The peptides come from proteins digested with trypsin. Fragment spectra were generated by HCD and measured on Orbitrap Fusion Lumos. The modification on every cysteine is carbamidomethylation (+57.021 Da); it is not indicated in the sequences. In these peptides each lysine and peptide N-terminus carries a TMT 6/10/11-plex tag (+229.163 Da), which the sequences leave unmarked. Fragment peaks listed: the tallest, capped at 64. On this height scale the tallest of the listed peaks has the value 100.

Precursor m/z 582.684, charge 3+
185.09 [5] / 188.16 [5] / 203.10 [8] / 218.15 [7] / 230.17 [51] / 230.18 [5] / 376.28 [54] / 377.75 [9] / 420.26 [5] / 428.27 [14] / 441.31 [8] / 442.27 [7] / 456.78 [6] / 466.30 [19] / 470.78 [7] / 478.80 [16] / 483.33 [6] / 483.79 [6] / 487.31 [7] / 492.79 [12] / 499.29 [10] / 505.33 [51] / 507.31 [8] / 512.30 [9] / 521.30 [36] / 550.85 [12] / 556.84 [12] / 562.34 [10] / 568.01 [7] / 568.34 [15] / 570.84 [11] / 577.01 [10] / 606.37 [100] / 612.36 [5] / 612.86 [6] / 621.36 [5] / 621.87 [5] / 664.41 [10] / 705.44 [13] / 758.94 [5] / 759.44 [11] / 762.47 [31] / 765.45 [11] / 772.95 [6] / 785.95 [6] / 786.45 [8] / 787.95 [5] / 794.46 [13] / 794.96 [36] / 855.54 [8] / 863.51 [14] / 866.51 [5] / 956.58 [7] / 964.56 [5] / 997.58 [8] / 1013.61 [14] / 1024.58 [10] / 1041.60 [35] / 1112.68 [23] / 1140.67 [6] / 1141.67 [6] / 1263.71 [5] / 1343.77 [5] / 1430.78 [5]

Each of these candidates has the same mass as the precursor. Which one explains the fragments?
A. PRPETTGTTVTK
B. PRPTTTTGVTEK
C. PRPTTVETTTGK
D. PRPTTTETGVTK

Select B (PRPTTTTGVTEK). The b and y ions that match come to 3 for A, 16 for B, 4 for C and 6 for D.

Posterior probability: 99%
Fragment ions: internal-TT-H2O 185.09; internal-TT 203.10; tag ion 230.17; y1 376.28; b6++ 442.27; b2-NH3 466.30; b2 483.33; b7-H2O++ 483.79; y2-H2O 487.31; b7++ 492.79; y2 505.33; b8-H2O++ 512.30; b8++ 521.30; b9++ 570.84; y3 606.37; b10-H2O++ 612.36; b10-H2O++ isotope 612.86; b10++ 621.36; b10++ isotope 621.87; b4-NH3 664.41; y4 705.44; y5 762.47; b5-NH3 765.45; y6 863.51; b6-NH3 866.51; y7 964.56; a8 1013.61; b8-NH3 1024.58; b8 1041.60; a9 1112.68; b9 1140.67; b9 isotope 1141.67; y10 1263.71